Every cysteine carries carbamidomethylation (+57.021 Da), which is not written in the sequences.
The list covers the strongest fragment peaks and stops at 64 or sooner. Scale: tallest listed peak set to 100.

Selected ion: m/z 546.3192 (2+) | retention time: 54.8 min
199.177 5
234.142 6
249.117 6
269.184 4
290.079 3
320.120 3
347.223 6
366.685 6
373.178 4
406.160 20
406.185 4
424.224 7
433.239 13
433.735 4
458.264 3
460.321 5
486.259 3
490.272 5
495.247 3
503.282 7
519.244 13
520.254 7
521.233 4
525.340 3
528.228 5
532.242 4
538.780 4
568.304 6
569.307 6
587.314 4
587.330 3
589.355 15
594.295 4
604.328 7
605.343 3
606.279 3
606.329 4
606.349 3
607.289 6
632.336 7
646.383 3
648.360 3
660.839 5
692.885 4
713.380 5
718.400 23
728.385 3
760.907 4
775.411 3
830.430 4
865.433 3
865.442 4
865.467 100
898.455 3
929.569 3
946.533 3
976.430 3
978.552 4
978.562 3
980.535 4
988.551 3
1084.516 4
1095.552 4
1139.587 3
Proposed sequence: LIFEEILSK (very high)
Formula: C52H86N10O15 | Calculated monoisotopic mass: 1090.6274 Da | Error: -3.3 ppm | Backbone bonds with an ion: 7 of 8 | Precursor neutral mass: 1090.624 Da | Residues the ladder does not order: S8-K9
Matched peaks: 199.177 is a2, 234.142 is y2, 347.223 is y3, 406.160 is internal FEE, 424.224 is y7-H2O++, 433.239 is y7++, 460.321 is y4, 503.282 is b4, 519.244 is internal IFEE, 589.355 is y5, 632.336 is b5, 718.400 is y6, 865.467 is y7, 978.552 is y8

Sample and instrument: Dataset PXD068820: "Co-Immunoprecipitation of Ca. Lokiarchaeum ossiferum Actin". The biological source of the sample is Candidatus Lokiarchaeum ossiferum. Proteins were subjected to digestion with trypsin. These spectra were measured on timsTOF HT.